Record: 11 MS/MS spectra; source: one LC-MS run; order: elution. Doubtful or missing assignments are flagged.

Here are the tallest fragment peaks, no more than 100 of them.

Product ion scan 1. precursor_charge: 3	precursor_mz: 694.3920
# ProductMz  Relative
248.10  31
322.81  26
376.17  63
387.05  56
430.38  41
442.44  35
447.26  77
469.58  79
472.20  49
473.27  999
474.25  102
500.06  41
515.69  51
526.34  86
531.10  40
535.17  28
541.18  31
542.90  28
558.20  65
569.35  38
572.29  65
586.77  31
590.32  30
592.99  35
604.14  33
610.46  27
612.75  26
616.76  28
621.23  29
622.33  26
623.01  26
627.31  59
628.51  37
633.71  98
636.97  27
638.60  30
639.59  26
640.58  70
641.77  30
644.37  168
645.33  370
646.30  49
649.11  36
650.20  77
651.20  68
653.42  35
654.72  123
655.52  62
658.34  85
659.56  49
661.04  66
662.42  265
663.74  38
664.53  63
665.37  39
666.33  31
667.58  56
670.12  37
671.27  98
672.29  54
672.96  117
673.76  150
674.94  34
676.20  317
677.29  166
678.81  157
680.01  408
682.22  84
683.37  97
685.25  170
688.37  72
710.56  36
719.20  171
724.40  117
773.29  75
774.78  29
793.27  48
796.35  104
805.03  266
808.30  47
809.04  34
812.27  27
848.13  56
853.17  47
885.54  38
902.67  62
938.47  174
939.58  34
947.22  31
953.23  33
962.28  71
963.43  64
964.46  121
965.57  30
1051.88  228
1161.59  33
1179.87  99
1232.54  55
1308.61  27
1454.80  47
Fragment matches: y1 376.17, b2 430.38, y2 473.27, y2 13C 474.25, b8++ 526.34, b9++ 590.32, b4-H2O 627.31, b4 645.33, b4 13C 646.30, b10++ 654.72, b5-H2O 724.40, b7 938.47, b7 13C 939.58, b9-H2O 1161.59, b10 1308.61
Peptide call: [TMT6plex]-EATNPPVIQEEK[Acetyl]PK[TMT6plex] picked at isotope +1, 85%

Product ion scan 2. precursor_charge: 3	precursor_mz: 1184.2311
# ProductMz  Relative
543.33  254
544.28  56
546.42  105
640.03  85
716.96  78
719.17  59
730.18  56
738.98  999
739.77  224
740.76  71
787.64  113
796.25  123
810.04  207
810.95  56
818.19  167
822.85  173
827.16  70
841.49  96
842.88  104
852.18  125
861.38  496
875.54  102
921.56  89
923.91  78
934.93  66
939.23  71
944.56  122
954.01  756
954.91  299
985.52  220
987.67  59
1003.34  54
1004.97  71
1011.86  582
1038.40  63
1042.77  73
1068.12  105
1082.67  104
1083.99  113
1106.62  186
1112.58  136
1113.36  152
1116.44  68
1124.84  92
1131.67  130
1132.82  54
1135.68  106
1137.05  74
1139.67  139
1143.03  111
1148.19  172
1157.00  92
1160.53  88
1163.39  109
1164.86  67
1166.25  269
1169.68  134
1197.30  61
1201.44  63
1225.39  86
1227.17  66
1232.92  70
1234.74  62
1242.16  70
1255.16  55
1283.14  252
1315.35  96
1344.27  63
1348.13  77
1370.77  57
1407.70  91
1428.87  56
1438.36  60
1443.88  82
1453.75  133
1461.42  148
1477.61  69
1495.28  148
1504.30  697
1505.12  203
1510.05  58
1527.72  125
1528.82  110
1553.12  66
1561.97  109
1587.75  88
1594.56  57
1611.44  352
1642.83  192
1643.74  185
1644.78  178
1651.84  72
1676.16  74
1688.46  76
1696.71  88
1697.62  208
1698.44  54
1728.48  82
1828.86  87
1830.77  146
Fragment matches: b3 543.33, b3 13C 544.28, y2 546.42, y11++ 738.98, y5 841.49, y13++ 861.38, b6 921.56, y15++ 954.01, y7 985.52, y16++ 1011.86, y8-H2O 1082.67, y18++ 1112.58, b19++ 1225.39, b11 1527.72, b11 13C 1528.82, b12 1642.83, b12 13C 1643.74, b14 1828.86
Peptide call: [TMT6plex]-VVDYSQFQESDDADEDYGRDSGPPTK[Acetyl]K[TMT6plex] picked at isotope +2, 90%; alternatively [TMT6plex]-VVDYSQFQ[Deamidated]ESDDADEDYGRDSGPPTK[Acetyl]K[TMT6plex] picked at isotope +1, 5%
The 1 Da shift has two readings: isotope or deamidation.

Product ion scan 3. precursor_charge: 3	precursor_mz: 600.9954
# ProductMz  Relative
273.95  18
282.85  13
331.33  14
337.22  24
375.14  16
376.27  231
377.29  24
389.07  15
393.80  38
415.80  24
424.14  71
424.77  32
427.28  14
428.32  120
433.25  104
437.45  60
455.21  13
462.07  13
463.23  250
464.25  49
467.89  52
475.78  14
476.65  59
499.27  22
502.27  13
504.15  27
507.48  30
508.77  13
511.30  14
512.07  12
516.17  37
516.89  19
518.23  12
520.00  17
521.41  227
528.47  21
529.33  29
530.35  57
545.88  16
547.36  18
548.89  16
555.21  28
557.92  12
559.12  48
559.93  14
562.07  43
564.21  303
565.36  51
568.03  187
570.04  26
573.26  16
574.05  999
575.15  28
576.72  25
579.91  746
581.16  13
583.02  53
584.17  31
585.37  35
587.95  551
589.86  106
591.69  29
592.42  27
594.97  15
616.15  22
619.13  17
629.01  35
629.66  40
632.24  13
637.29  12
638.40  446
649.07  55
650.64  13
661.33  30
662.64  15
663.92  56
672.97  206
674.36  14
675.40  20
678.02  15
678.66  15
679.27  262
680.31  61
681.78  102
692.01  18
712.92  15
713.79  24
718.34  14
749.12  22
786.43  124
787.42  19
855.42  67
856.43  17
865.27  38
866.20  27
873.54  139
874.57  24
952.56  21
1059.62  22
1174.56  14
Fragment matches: y1 376.27, y1 13C 377.29, y5-H2O++ 428.32, y6-H2O++ or b6++ 521.41, y6++ 530.35, y7++ 587.95, y5 873.54, y5 13C 874.57, y6 1059.62
Peptide call: [TMT6plex]-K[Acetyl]PEDWDERPK[TMT6plex] picked at isotope +1, 70%

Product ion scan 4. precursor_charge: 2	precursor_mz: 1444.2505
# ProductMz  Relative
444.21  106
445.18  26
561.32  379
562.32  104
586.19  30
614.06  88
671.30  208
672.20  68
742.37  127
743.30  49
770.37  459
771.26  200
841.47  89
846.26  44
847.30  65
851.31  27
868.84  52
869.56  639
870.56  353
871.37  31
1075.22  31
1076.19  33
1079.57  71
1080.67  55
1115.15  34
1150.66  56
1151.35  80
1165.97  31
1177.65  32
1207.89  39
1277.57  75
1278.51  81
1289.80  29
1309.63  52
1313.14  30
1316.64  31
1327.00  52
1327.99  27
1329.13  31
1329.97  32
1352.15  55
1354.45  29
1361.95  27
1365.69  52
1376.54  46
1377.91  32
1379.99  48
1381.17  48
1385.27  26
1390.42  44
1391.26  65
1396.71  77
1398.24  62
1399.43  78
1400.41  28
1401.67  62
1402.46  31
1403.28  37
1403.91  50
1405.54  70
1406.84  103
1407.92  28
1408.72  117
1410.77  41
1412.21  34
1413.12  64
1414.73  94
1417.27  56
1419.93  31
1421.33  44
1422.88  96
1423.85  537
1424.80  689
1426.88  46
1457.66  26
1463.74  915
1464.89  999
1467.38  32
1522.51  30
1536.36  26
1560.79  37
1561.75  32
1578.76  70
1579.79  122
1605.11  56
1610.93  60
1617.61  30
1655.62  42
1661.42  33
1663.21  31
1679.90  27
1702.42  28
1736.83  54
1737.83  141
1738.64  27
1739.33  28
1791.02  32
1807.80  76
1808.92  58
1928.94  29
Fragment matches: b2 444.21, b2 13C 445.18, y5 561.32, y5 13C 562.32, b3 614.06, b4 671.30, b4 13C 672.20, a5 742.37, b5 770.37, b5 13C 771.26, a6 841.47, b6 869.56, b6 13C 870.56, b8 1079.57, b8 13C 1080.67, b9 1150.66, b10 1207.89, y12 1277.57, b12-NH3 or y13 1406.84, b12 1423.85, y14 1463.74, y14 13C 1464.89, y15-H2O 1560.79, y15 1578.76, y16 1679.90, y17 1736.83, y18 1807.80, y18 13C 1808.92
Peptide call: [TMT6plex]-VDK[Acetyl]GVVPLAGTDGETTTQGLDGLSER picked at isotope +1, 99%

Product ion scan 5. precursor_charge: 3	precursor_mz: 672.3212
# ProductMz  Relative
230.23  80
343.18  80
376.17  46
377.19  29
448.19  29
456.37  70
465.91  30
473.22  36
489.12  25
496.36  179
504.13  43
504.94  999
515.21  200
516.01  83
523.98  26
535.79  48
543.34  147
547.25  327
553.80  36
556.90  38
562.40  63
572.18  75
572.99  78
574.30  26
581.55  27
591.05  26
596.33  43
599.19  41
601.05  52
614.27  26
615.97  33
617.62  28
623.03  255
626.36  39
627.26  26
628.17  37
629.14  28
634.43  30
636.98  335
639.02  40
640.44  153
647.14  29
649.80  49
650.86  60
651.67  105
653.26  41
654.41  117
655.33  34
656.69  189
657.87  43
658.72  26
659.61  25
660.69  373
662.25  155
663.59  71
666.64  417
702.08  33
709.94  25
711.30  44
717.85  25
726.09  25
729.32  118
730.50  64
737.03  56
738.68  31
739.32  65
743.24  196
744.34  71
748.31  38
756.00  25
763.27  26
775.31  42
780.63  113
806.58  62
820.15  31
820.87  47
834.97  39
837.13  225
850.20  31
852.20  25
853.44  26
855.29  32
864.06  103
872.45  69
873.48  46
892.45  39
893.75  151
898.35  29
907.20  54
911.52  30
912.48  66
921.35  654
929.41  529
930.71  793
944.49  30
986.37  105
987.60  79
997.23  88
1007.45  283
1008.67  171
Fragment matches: b1 343.18, y3 376.17, y8++ 504.94, a3 515.21, b3 543.34, b8++ 636.98, parent-H2O+++ 666.64, b4 729.32, b4 13C 730.50, y6 743.24, y6 13C 744.34, y12++ 780.63, y13++ 837.13, b12++ 864.06, b5 892.45, b13++ 921.35, b6 1007.45
Peptide call: [TMT6plex]-LISWYDNEFGYSNR with a sodium ion in place of a proton (+21.982 Da); the site is not settled, 90%

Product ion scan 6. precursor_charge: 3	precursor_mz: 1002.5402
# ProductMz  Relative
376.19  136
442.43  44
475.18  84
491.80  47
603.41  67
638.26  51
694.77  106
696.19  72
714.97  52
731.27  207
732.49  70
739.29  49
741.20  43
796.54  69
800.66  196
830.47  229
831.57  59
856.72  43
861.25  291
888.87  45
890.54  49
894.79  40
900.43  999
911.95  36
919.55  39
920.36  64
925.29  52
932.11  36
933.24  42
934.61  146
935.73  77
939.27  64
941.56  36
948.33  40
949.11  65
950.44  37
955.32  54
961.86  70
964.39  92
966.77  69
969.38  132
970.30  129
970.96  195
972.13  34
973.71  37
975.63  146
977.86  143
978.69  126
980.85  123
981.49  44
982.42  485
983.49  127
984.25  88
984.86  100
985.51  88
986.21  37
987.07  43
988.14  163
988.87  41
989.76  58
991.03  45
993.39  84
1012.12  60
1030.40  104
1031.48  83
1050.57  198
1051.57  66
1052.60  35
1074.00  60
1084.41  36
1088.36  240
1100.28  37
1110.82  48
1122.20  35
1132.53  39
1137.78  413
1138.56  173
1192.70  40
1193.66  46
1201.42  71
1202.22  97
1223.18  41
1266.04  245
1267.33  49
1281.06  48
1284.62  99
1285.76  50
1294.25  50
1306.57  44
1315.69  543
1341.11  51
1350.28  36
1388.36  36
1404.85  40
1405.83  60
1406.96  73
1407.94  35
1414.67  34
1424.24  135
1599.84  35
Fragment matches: y1 376.19, y2 475.18, y3 603.41, b11-H2O++ 694.77, b13++ 796.54, y12++ 800.66, b14++ 861.25, b15++ 934.61, b7-H2O or y15++ 964.39, b16-NH3++ or b16-H2O++ 969.38, b16++ 977.86, b7 982.42, b7 13C 983.49, b19++ 1137.78, b9 1192.70, b20++ 1202.22, b21++ 1266.04, b22++ 1315.69, y10 1414.67, y12 1599.84
Peptide call: [TMT6plex]-THTQDAVPLTLGQEFSGYVQ[Deamidated]QVK[TMT6plex], 30%; alternatively [TMT6plex]-THTQDAVPLTLGQ[Deamidated]EFSGYVQQVK[TMT6plex], 10%
These differ only in where the modification sits.

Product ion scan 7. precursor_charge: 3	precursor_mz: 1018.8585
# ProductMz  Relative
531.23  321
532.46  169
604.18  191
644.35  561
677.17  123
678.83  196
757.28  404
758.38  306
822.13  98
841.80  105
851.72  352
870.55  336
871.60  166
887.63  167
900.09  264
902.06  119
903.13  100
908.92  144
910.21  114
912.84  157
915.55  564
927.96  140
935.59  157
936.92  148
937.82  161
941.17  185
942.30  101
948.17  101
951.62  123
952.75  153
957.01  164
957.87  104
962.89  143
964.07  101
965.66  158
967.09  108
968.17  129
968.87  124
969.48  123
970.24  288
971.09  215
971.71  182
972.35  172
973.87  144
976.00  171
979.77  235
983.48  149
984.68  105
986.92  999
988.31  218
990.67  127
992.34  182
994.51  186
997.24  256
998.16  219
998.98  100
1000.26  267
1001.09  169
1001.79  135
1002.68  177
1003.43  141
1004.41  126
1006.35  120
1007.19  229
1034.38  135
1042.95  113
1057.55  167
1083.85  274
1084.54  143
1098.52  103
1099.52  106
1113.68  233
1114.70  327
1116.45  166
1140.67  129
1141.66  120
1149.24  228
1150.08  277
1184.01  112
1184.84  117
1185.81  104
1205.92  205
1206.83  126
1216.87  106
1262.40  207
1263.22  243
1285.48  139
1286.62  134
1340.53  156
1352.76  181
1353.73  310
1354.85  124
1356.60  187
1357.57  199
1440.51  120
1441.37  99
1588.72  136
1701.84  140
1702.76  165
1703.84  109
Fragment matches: y4 531.23, y5 644.35, y13++ 677.17, b10++ 678.83, y6 757.28, b13++ 851.72, y7 870.55, y7 13C 871.60, b14++ 900.09, b15++ 935.59, y8-H2O 951.62, y18++ 970.24, b18++ 1042.95, y10 1113.68, y11 1184.84, y11 13C 1185.81, b22++ 1262.40, y13 1352.76, b10 1356.60, b10 13C 1357.57, b25++ 1440.51, b13 1701.84, b13 13C 1702.76
Peptide call: [TMT6plex]-DC[Carbamidomethyl]VGPEVEK[Acetyl]AC[Carbamidomethyl]ANPAAGSVILLENLR picked at isotope +1, 99%

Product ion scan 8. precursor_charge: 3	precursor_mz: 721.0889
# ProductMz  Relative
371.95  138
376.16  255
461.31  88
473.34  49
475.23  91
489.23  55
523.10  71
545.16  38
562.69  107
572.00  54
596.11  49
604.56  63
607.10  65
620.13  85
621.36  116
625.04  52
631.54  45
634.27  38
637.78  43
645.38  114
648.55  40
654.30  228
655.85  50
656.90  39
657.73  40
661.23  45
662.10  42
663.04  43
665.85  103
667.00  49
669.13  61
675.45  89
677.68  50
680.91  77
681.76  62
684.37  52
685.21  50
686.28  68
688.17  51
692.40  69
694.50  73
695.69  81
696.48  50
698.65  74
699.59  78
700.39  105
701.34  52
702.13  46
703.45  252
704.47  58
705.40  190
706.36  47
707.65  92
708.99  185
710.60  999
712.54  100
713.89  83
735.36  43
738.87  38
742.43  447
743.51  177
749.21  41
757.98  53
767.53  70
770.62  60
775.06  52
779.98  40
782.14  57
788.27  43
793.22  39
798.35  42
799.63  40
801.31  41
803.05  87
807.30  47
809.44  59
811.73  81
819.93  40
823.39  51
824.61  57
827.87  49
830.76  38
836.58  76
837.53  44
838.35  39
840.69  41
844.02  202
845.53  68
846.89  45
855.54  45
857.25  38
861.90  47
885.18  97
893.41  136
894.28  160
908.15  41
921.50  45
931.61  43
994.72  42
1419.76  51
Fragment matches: y5++ 371.95, y1 376.16, y2 475.23, y4 645.38, b10++ 654.30, b5 705.40, b5 13C 706.36, b11++ 710.60, y5 742.43, y5 13C 743.51, b14++ 844.02, y6 855.54, b15++ 893.41, b7 931.61, b11 1419.76
Peptide call: [TMT6plex]-DAAAFLLSC[Carbamidomethyl]QIPGLVK[TMT6plex], 90%

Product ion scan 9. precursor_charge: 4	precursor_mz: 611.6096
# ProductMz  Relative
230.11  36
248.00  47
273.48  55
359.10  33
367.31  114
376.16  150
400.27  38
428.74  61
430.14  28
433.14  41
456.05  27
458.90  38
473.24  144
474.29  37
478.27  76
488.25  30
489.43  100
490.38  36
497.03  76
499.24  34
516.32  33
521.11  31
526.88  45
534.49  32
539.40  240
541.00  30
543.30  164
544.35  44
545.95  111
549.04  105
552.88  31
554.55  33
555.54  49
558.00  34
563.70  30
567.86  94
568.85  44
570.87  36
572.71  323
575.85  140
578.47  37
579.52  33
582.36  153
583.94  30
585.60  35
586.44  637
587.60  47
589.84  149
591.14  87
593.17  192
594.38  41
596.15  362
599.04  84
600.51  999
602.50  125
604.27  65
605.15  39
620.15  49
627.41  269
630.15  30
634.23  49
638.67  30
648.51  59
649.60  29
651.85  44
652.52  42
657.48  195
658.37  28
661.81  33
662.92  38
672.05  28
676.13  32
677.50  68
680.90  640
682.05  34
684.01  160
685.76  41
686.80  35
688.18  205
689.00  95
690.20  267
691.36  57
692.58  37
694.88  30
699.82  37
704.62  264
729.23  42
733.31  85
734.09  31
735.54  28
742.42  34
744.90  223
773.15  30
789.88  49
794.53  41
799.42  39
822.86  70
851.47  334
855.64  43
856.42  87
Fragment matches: none
Peptide call: no confident match

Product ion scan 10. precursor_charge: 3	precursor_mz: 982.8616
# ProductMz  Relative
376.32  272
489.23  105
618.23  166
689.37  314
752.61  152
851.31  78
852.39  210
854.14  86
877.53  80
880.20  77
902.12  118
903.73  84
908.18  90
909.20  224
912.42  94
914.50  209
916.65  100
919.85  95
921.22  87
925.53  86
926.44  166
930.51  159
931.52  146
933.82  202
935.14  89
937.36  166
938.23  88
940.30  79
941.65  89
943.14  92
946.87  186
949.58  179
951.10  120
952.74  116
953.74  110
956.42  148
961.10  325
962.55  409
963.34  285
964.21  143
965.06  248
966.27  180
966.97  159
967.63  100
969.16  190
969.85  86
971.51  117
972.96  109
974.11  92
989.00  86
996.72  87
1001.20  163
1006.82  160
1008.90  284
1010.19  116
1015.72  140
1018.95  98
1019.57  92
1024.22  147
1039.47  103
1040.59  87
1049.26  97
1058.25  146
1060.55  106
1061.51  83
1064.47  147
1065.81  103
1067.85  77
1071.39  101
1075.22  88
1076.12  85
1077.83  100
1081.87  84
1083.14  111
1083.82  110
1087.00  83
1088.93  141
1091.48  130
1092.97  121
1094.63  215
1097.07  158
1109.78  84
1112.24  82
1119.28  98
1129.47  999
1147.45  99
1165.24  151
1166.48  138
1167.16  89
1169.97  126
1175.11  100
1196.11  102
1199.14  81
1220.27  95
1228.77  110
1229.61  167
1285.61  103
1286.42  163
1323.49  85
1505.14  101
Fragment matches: y1 376.32, y2 489.23, y3 618.23, y4 689.37, b14++ 852.39, y6-H2O 912.42, y6 930.51, b16++ 972.96, y8 1129.47, b9 1147.45, b22++ 1285.61
Peptide call: [TMT6plex]-LEGDSTDLSDQIAELQAQIAELK[TMT6plex] picked at isotope +1, 80%

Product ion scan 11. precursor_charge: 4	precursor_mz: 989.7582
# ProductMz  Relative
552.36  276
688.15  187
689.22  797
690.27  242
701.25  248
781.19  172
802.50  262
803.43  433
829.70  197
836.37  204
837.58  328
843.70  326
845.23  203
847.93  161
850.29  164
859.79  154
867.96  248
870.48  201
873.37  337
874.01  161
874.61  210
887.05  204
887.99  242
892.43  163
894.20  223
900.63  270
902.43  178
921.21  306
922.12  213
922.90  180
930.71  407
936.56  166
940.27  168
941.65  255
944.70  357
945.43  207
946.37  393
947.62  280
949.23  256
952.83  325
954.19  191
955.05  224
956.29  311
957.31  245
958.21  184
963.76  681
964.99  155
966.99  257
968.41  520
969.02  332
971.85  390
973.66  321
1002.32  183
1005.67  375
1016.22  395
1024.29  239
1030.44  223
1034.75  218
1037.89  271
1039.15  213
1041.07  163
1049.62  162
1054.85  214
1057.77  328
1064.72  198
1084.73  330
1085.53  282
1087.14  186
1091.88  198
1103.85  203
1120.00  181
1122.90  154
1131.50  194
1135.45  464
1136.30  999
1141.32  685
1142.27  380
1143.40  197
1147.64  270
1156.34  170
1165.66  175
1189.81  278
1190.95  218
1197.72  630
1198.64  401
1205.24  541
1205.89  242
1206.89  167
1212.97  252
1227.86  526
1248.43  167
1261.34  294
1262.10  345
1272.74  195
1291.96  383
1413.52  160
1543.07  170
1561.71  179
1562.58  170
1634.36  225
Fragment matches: y4 552.36, y5 689.22, y5 13C 690.27, b4 701.25, y6 802.50, y21+++ 803.43, b5-NH3 870.48, y7 873.37, b13++ 892.43, y17++ 973.66, b16++ 1049.62, y19++ 1087.14, y9 1131.50, y20++ 1135.45, b30+++ 1227.86, y22++ 1262.10, b23++ 1413.52, y13 1561.71, y13 13C 1562.58, b27++ 1634.36
Peptide call: [TMT6plex]-IPNFWVTTFVN[Deamidated]HPQVSALLGEEDEEALHYLTR, 45%; alternatively [TMT6plex]-IPN[Deamidated]FWVTTFVNHPQVSALLGEEDEEALHYLTR, 25%; alternatively [TMT6plex]-IPNFWVTTFVNHPQ[Deamidated]VSALLGEEDEEALHYLTR, 10%
These differ only in where the modification sits.

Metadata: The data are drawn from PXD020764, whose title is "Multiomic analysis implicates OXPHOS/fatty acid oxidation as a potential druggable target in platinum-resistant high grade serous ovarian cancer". The sample was prepared from Homo sapiens. The sample: material: cells; health: high grade serous ovarian cancer; extract: acetyl-lysine peptide enrichment (acetylome); multiplexed conditions: cell line pairs (platinum-sensitive and resistant), carboplatin 8 h, 24 h or vehicle, plus bridge channel. Protein digestion was performed with trypsin. Which instrument and fragmentation? Orbitrap Fusion and CID. Expect fragment mass errors of up to 0.5 m/z.